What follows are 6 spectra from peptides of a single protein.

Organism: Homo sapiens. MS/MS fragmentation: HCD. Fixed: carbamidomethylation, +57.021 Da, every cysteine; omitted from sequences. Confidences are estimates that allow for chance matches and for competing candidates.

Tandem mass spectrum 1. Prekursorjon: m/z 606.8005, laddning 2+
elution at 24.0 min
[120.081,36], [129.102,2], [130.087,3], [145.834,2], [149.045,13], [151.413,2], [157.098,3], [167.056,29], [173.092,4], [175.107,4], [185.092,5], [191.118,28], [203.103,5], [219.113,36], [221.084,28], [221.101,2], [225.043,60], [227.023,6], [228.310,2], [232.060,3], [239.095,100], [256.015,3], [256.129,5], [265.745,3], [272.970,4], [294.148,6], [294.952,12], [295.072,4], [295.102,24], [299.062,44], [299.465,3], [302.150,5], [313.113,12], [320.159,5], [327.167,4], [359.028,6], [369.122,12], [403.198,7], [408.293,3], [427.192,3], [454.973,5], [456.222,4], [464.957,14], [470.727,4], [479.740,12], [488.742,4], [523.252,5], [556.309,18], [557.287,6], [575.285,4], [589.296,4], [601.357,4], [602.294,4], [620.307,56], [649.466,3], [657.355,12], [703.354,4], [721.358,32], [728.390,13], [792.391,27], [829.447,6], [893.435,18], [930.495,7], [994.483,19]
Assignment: FATTATPTQM(+15.99)K
How sure: 0.99
Identified fragments: y2+ = 294.148, y4+ = 523.252, y5+ = 620.307, y6+ = 721.358, y7+ = 792.391, y8+ = 893.435, y9+ = 994.483, b2+ = 219.113, b3+ = 320.159, y1-H2O+ = 129.102, y1-NH3+ = 130.087, y5-CH4SO+ = 556.309, y5-H2O+ = 602.294, y6-CH4SO+ = 657.355, y6-H2O+ = 703.354, y7-CH4SO+ = 728.390, y9-H2O++ = 488.742, b3-H2O+ = 302.150, b4-H2O+ = 403.198, b6-H2O+ = 575.285, a2+ = 191.118, int. PTQ = 327.167, imm(F) = 120.081

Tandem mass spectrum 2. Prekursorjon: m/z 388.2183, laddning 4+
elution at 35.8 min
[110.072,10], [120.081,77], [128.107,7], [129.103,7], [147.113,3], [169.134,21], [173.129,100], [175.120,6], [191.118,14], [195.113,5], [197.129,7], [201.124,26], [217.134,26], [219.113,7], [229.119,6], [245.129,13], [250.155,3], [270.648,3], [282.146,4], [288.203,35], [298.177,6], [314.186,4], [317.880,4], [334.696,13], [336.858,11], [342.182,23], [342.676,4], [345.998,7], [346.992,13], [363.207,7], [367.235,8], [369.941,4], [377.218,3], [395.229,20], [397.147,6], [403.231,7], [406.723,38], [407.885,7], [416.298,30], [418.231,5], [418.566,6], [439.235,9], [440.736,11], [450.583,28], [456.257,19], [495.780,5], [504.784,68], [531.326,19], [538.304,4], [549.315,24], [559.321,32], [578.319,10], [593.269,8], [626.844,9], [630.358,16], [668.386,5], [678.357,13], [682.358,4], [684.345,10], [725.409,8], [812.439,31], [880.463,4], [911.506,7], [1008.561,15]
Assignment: SIPPFPVSGHDIRK
How sure: 0.99
Identified fragments: y1+ = 147.113, y3+ = 416.298, y4+ = 531.326, y5+ = 668.386, y5++ = 334.696, y6+ = 725.409, y6++ = 363.207, y7+ = 812.439, y7++ = 406.723, y8+ = 911.506, y8++ = 456.257, y9+ = 1008.561, y9++ = 504.784, y9+++ = 336.858, y10++ = 578.319, y11++ = 626.844, y11+++ = 418.231, y12+++ = 450.583, b2+ = 201.124, b3+ = 298.177, b4+ = 395.229, y1-H2O+ = 129.103, y9-H2O++ = 495.780, b4-H2O+ = 377.218, a2+ = 173.129, a4+ = 367.235, int. PV-CO = 169.134, int. PP = 195.113, int. PV = 197.129, int. PF-CO = 217.134, int. DI = 229.119, int. PF = 245.129, int. PPF = 342.182, int. SGHD = 397.147, int. PPFP = 439.235, int. PPFPV = 538.304, int. PVSGHD = 593.269, imm(H) = 110.072, imm(F) = 120.081, y11+++ 13C = 418.566

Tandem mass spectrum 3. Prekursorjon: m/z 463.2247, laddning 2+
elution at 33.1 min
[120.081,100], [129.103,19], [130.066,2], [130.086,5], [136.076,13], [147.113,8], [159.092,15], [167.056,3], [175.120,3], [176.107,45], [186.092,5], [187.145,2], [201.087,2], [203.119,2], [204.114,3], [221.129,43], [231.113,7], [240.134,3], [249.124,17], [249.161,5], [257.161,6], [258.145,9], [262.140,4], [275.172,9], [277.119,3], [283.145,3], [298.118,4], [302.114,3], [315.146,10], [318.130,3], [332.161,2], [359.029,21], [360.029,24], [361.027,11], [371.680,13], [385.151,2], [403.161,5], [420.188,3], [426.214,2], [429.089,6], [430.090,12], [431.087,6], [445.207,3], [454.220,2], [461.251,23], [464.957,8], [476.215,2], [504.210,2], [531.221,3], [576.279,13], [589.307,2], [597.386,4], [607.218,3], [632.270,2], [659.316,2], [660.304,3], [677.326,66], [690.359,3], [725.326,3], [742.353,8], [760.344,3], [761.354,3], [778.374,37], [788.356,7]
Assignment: FTTDWQK
How sure: 0.99
Identified fragments: y1+ = 147.113, y2+ = 275.172, y3+ = 461.251, y4+ = 576.279, y5+ = 677.326, y6+ = 778.374, b2+ = 249.124, y1-H2O+ = 129.103, y1-NH3+ = 130.086, y2-H2O+ = 257.161, y2-NH3+ = 258.145, y5-H2O+ = 659.316, y5-NH3+ = 660.304, y6-NH3+ = 761.354, b2-H2O+ = 231.113, b3-H2O+ = 332.161, a2+ = 221.129, p-H2O++ = 454.220, int. DW = 302.114, int. WQ = 315.146, int. TTD = 318.130, int. TDW-H2O = 385.151, int. TDW = 403.161, int. TTDW = 504.210, int. TDWQ = 531.221, imm(F) = 120.081, imm(W) = 159.092

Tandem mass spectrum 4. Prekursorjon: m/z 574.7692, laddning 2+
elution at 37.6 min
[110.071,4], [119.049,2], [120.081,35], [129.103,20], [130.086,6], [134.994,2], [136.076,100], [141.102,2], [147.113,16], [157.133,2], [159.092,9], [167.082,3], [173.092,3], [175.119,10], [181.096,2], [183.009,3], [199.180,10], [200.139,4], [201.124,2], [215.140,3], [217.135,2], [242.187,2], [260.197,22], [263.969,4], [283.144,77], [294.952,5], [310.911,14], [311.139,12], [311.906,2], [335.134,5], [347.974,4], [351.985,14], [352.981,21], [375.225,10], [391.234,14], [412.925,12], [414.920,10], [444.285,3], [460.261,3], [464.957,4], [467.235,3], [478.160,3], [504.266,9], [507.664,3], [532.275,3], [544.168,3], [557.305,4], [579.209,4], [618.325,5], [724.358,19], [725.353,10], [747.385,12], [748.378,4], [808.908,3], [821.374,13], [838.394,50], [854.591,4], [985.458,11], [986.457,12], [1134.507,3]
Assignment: YFNGYEDLK
How sure: 0.99
Identified fragments: y1+ = 147.113, y2+ = 260.197, y3+ = 375.225, y4+ = 504.266, y6+ = 724.358, y7+ = 838.394, y8+ = 985.458, b2+ = 311.139, y1-H2O+ = 129.103, y1-NH3+ = 130.086, y2-H2O+ = 242.187, y7-NH3+ = 821.374, a2+ = 283.144, int. NGY = 335.134, imm(F) = 120.081, imm(Y) = 136.076, y8+ 13C = 986.457

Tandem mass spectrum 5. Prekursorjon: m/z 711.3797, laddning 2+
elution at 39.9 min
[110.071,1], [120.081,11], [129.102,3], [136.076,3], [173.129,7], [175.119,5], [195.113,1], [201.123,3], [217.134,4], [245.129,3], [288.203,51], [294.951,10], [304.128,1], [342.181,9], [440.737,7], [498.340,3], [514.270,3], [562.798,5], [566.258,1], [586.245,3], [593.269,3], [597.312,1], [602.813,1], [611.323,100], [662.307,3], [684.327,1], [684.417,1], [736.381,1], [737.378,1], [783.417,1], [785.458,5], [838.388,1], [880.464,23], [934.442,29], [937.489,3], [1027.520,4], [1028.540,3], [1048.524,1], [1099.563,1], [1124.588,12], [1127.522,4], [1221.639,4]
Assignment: SIPPFPVSGHDIR
How sure: 0.99
Identified fragments: y1+ = 175.119, y2+ = 288.203, y5+ = 597.312, y7+ = 783.417, y8+ = 880.464, y8++ = 440.737, y9++ = 514.270, y10+ = 1124.588, y10++ = 562.798, y11+ = 1221.639, y11++ = 611.323, b2+ = 201.123, y11-NH3++ = 602.813, a2+ = 173.129, int. PP = 195.113, int. PF-CO = 217.134, int. PF = 245.129, int. PPF = 342.181, int. PVSGHD = 593.269, imm(H) = 110.071, imm(F) = 120.081

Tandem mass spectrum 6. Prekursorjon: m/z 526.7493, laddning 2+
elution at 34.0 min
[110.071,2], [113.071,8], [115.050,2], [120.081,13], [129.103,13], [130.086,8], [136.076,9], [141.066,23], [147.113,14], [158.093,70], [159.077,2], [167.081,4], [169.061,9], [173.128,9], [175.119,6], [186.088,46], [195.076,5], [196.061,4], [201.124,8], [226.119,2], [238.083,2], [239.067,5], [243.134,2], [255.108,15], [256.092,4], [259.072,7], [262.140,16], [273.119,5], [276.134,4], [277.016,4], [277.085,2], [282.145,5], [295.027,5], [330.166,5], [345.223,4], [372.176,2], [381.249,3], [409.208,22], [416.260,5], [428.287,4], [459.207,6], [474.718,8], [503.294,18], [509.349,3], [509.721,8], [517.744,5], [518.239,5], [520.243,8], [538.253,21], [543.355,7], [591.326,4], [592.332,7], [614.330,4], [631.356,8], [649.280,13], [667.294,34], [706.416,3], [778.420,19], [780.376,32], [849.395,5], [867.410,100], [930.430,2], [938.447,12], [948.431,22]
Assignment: NASLEEFDK
How sure: 0.99
Identified fragments: y1+ = 147.113, y2+ = 262.140, y3+ = 409.208, y4+ = 538.253, y5+ = 667.294, y6+ = 780.376, y7+ = 867.410, y8+ = 938.447, b2+ = 186.088, b3+ = 273.119, y1-H2O+ = 129.103, y1-NH3+ = 130.086, y4-H2O+ = 520.243, y5-H2O+ = 649.280, y7-H2O+ = 849.395, b2-NH3+ = 169.061, b3-H2O+ = 255.108, b3-NH3+ = 256.092, a2+ = 158.093, p-H2O++ = 517.744, p-NH3++ = 518.239, int. AS-H2O = 141.066, int. AS = 159.077, int. SL-CO = 173.128, int. SL = 201.124, int. LE = 243.134, int. SLE = 330.166, int. LEE = 372.176, int. SLEE = 459.207, imm(F) = 120.081

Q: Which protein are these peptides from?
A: CCA tRNA nucleotidyltransferase 1, mitochondrial (TRNT1, Q96Q11).

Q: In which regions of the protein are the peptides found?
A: FATTATPTQMK (80-90), FTTDWQK (140-146), YFNGYEDLK (169-177), NASLEEFDK (272-280), SIPPFPVSGHDIR (382-394), SIPPFPVSGHDIRK (382-395).

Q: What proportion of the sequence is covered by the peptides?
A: Of the 434 residues in the protein, the peptides cover 50, or 12%.